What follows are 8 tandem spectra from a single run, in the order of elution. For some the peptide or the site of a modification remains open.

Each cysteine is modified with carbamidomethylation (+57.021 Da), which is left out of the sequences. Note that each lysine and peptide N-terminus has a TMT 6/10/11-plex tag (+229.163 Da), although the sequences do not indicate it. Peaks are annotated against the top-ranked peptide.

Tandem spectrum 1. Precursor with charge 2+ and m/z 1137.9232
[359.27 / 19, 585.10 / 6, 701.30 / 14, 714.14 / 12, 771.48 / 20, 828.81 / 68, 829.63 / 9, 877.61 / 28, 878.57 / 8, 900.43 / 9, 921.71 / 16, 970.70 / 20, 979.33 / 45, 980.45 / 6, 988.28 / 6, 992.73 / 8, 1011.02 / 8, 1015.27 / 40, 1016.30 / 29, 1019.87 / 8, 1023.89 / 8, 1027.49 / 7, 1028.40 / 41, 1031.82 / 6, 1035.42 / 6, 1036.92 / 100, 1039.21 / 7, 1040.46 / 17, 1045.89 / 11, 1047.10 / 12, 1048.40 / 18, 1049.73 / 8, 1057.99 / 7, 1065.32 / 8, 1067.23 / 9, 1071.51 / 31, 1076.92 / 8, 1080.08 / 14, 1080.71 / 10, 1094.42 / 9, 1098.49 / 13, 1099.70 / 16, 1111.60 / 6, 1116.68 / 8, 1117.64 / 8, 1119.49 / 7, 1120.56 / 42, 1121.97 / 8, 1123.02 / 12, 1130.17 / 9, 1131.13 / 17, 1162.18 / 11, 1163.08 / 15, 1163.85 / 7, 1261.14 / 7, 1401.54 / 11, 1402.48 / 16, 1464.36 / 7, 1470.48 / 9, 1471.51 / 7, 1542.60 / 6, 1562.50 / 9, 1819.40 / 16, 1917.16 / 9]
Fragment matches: 1819.40: y16+, 359.27: b1+ +E, 585.10: b3+ +PE, 714.14: b4+ +E, 900.43: b6+ +GE, 1015.27: b7+ +D, 1130.17: b8+ +D, 1401.54: b10+ +RD, 701.30: b10++, 1047.10: y10-H3PO4+, 1162.18: y11-H3PO4+, 1470.48: b11-H3PO4+, 828.81: b13-H3PO4++, 979.33: b16-H3PO4++, 771.48: b12-H3PO4++ or b5+, 1016.30: b7+ 13C, 1471.51: b11-H3PO4+ 13C
Peptide candidates:
* EPEEGEDDRDS(ph)ANGEDDS	0.98
Modifications: phosphorylation on S11; Elemental formula: C81[13C]4H129N23[15N]O47P; Calculated mass: 2273.8284 Da; Source protein: Heterogeneous nuclear ribonucleoproteins C1/C2 (Hnrnpc, Q9Z204); Protein's organism: Mus musculus

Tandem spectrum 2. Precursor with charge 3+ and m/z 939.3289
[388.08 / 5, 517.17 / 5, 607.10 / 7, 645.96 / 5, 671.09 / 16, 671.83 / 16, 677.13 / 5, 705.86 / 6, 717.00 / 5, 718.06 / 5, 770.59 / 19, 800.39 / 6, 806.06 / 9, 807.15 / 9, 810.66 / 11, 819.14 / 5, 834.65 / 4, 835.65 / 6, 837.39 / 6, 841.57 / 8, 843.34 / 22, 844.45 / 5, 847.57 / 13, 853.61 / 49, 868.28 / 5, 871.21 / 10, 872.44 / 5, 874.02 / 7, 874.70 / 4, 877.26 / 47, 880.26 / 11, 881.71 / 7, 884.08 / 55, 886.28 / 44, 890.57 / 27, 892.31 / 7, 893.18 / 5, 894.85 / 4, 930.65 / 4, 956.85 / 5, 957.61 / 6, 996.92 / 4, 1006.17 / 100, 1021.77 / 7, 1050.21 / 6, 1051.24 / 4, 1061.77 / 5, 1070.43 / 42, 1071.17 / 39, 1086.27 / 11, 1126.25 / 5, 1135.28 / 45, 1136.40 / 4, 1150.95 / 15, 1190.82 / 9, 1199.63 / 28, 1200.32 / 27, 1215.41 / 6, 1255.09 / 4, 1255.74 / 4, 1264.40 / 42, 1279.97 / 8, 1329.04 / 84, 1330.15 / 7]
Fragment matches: 677.13: y6+, 806.06: y7+ +E, 884.08: b11++, 1006.17: b13++ +DE, 1070.43: b14++ +E, 1135.28: b15++ +E, 1199.63: b16++ +E, 1264.40: b17++ +E, 705.86: b9-H3PO4++, 770.59: b10-H3PO4++, 892.31: b12-H3PO4++, 956.85: b13-H3PO4++, 1086.27: b15-H3PO4++, 1190.82: b16-H2O++ or b16-NH3++
Peptide candidates:
* QYHES(ph)EEES(ph)EEDEEEEEEAA	0.55
* QY(ph)HESEEES(ph)EEDEEEEEEAA	0.40
Same sequence; the site is what is uncertain.
Source protein: Probable RNA-binding protein EIF1AD (Eif1ad, Q3THJ3); Protein's organism: Mus musculus

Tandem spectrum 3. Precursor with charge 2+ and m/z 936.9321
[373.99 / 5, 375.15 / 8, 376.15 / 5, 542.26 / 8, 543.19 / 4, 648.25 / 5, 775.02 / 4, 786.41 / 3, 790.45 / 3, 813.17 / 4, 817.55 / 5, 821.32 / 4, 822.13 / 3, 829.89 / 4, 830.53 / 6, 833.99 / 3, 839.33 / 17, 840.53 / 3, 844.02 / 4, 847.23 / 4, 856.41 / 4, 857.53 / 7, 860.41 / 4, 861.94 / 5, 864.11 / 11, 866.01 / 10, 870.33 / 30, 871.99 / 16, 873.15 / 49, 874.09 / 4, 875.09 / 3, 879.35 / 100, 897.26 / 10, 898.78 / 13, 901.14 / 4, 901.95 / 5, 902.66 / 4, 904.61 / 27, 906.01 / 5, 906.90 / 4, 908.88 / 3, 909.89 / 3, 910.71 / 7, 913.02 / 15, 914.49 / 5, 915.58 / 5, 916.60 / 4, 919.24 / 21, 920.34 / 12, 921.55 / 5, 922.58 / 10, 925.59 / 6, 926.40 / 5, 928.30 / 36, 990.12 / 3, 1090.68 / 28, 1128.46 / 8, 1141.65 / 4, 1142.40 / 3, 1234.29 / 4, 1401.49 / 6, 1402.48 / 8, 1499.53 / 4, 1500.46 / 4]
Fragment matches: 375.15: y3+ +LSR, 648.25: y6+ +ASD, 1234.29: y12+, 1402.48: y14+ +AP, 1499.53: y15+ +P, 373.99: b2+ +GS, 542.26: b4+ +PA, 813.17: b7+ +PSS, 1401.49: y15-H3PO4+, 856.41: a8+, 928.30: prec-H2O++, 1500.46: y15+ 13C
Peptide candidates:
* GSPAPSSAS(ph)SSASDLSR	0.25
* GSPAPSS(ph)ASSSASDLSR	0.20
* GSPAPS(ph)SASSSASDLSR	0.15
* GSPAPSSASSS(ph)ASDLSR	0.10
Same sequence; the site is what is uncertain.

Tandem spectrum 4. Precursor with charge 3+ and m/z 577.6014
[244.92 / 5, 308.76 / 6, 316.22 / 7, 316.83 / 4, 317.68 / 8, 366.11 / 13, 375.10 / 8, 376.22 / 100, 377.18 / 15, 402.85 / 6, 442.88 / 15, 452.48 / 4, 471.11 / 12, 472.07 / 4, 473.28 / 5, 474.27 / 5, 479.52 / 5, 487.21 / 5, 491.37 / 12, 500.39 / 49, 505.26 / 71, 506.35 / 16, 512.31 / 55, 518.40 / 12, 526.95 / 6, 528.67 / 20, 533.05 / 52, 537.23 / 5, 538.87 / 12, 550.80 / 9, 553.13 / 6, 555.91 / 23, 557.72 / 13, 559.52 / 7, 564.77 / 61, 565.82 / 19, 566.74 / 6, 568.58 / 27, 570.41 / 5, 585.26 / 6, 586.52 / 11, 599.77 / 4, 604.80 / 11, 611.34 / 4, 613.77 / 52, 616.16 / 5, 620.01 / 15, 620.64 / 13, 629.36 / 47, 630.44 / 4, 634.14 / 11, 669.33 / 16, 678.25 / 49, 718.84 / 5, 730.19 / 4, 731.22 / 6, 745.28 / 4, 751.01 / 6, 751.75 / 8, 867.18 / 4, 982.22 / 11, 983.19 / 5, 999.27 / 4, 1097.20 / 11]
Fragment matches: 376.22: y1+ +K, 505.26: y2+ +E, 634.14: y3+ +E, 317.68: y3++, 375.10: y4++ +D, 471.11: b2+ +LQ, 585.26: b3+ +N, 982.22: b6+ +S(ph)DD, 1097.20: b7+ +D, 613.77: b8++ +E, 678.25: b9++ +E, 487.21: y2-H2O+, 442.88: b6-H3PO4++, 999.27: b7-H3PO4+, 500.39: b7-H3PO4++, 604.80: b8-H2O++, 629.36: b9-H3PO4++, 669.33: b9-H2O++, 564.77: b8-H3PO4++ or y7-H2O++, 377.18: y1+ 13C, 472.07: b2+ 13C, 506.35: y2+ 13C, 983.19: b6+ 13C
Peptide candidates:
* LQNS(ph)DDDEEK	0.99
Modifications: phosphorylation on S4; Elemental formula: C62[13C]8H114N15[15N]2O31P; Calculated mass: 1729.7813 Da; Source protein: RNA polymerase-associated protein LEO1 (Leo1, Q5XJE5); Protein's organism: Mus musculus

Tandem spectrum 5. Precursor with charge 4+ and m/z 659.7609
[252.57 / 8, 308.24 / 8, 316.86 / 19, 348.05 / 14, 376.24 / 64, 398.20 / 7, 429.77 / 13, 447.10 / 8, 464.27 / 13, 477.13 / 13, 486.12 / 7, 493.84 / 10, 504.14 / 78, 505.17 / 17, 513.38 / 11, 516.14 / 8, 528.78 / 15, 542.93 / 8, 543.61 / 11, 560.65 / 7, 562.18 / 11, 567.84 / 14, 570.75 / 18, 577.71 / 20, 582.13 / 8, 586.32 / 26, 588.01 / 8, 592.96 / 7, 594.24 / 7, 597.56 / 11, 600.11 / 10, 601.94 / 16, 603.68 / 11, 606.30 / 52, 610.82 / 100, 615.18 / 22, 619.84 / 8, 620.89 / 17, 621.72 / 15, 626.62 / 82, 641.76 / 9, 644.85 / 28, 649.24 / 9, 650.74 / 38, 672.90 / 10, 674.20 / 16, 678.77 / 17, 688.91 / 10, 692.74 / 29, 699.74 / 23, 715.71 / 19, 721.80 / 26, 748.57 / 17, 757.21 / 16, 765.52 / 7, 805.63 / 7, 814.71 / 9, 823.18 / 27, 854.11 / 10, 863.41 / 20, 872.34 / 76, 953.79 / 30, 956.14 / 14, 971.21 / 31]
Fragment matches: 376.24: y1+ +K, 504.14: y2+ +Q, 252.57: y2++, 398.20: y4++ +YQ, 570.75: y7++ +DDD, 692.74: y9++ +DE, 956.14: b6+, 626.62: b8++ +S(ph)E, 486.12: y2-H2O+, 615.18: y3-NH3+, 577.71: b8-H3PO4++, 699.74: b10-H3PO4++, 814.71: b12-H3PO4++, 872.34: b13-H3PO4++, 316.86: b1+ or y3++, 757.21: y10++ or b11-H3PO4++, 953.79: b14-H3PO4++ or y13-H2O++, 505.17: y2+ 13C
Peptide candidates:
* SLDS(ph)DES(ph)EDEDDDYQQK	0.50
* S(ph)LDSDES(ph)EDEDDDYQQK	0.30
* S(ph)LDS(ph)DESEDEDDDYQQK	0.20
Same sequence; the site is what is uncertain.
Source protein: 28 kDa heat- and acid-stable phosphoprotein (Pdap1, Q3UHX2); Protein's organism: Mus musculus

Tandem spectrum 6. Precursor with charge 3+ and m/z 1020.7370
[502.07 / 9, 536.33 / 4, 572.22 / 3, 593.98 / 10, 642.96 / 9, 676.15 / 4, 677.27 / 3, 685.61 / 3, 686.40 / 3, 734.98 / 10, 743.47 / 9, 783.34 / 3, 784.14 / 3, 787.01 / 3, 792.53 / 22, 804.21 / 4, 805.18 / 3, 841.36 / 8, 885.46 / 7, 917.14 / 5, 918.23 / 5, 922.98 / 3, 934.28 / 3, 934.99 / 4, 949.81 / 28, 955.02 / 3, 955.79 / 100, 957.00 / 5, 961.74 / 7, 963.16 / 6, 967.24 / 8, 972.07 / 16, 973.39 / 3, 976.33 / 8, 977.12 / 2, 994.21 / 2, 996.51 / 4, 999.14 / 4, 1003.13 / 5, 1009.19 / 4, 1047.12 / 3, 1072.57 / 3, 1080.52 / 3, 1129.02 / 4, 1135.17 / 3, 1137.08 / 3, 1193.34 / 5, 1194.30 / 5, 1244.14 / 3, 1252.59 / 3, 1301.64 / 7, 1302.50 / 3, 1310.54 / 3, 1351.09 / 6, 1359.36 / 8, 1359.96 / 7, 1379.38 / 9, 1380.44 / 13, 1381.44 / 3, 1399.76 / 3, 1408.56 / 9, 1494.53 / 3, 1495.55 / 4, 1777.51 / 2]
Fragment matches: 676.15: y6+, 804.21: y7+ +Q, 1379.38: y12+, 1494.53: y13+ +D, 502.07: b8++, 642.96: b10++ +S(ph)D, 841.36: b13++ +S(ph)DD, 934.28: b15++ +GE, 1072.57: b17++ +FE, 1129.02: b18++ +I, 1252.59: y22-H3PO4++, 536.33: b9-H3PO4++, 593.98: b10-H3PO4++, 734.98: b12-H3PO4++, 792.53: b13-H3PO4++, 885.46: b15-H3PO4++, 1244.14: b21-H3PO4++, 1359.36: b23-H3PO4++, 805.18: y7+ 13C
Peptide candidates:
* TGASQGRDS(ph)DS(ph)DDGEFEIQAEDDAR	0.50
* TGAS(ph)QGRDSDS(ph)DDGEFEIQAEDDAR	0.30
* T(ph)GASQGRDSDS(ph)DDGEFEIQAEDDAR	0.15
Same sequence; the site is what is uncertain.
Source protein: ATP-dependent RNA helicase DDX54 (Ddx54, Q8K4L0); Protein's organism: Mus musculus

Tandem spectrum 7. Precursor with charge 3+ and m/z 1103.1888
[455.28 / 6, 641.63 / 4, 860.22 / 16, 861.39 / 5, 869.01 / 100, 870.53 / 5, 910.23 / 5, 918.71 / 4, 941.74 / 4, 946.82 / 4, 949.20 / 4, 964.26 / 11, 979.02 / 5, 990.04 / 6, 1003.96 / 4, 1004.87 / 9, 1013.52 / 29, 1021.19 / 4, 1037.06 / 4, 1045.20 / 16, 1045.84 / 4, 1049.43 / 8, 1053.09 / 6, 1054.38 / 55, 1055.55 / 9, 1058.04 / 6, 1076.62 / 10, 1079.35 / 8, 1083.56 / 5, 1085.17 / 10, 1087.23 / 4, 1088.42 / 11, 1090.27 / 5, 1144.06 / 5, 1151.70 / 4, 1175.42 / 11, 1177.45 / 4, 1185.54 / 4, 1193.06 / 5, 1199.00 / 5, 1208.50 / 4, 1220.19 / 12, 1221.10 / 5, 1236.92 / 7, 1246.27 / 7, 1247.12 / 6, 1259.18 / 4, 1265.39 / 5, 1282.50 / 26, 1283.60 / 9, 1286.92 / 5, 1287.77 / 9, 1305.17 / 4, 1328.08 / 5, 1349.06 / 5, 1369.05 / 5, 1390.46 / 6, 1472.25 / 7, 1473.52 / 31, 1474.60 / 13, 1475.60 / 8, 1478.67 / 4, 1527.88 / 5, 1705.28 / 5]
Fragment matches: 860.22: y5+, 1088.42: y7+ +VE, 1185.54: y8+ +P, 1282.50: y9+ +P, 869.01: y11++ +PK, 1220.19: b8+, 1390.46: b10+ +VA, 1013.52: b13++ +T(ph)PK, 1087.23: b7-H2O+, 1473.52: b11-H3PO4+, 964.26: b13-H3PO4++, 1004.87: b13-NH3++ or b13-H2O++, 1175.42: b17-H3PO4++ or y17-H3PO4++, 861.39: y5+ 13C, 1221.10: b8+ 13C, 1283.60: y9+ 13C, 1474.60: b11-H3PO4+ 13C
Peptide candidates:
* EDEEEEDDVAT(ph)PKPPVEPEEEK	0.99
Modifications: phosphorylation on T11; Elemental formula: C130[13C]12H223N27[15N]3O57P; Calculated mass: 3306.5525 Da; Source protein: Cytoplasmic dynein 1 intermediate chain 2 (Dync1i2, O88487); Protein's organism: Mus musculus

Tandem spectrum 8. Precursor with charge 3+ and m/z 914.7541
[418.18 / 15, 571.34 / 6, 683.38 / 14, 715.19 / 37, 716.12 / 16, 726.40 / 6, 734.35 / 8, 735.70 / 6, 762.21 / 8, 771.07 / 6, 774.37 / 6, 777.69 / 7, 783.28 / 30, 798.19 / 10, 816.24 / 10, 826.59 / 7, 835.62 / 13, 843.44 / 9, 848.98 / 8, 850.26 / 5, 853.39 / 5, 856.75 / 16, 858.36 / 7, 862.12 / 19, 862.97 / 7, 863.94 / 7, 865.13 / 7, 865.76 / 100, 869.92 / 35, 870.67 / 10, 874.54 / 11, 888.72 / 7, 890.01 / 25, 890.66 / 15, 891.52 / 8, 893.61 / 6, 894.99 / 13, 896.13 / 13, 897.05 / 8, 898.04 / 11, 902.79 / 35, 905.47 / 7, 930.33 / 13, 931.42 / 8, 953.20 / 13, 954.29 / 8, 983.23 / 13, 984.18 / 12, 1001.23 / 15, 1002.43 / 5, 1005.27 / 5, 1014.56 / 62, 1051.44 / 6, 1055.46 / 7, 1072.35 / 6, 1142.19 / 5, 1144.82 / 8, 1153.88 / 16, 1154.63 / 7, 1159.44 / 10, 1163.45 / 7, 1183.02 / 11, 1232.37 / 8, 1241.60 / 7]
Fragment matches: no ion series assigned
Peptide candidates: none found

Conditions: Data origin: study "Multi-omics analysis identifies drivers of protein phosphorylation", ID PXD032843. This sample is of Mus musculus origin. The study asks which genetic factors drive protein phosphorylation across genetically diverse mice. Heart, kidney and liver from one male and one female mouse of each of 58 Collaborative Cross strains were profiled for proteins, phosphopeptides and transcripts. Phosphorylation QTL were mapped and mediation analysis identified kinases and other regulators. Each run is a TMT multiplex of many mice. Urea lysis, reduction/alkylation, Lys-C/trypsin digestion, TMT16plex (heart, kidney) or TMT11plex (liver) labelling with pooled reference channel, Fe-NTA phosphopeptide enrichment; nanoLC on Orbitrap Eclipse/Lumos, SPS-MS3, FAIMS. Conditions of this sample: strain: Collaborative Cross strains (mixed in multiplex); material: liver; treatment: fasted 6 hours; extract: Fe-NTA phosphopeptide enrichment; multiplexed samples: male and female mice of 58 Collaborative Cross strains plus pooled reference. Protein digestion was performed with trypsin. For these spectra the fragmentation method was CID. The fragment scans are low resolution (about ±0.5 m/z).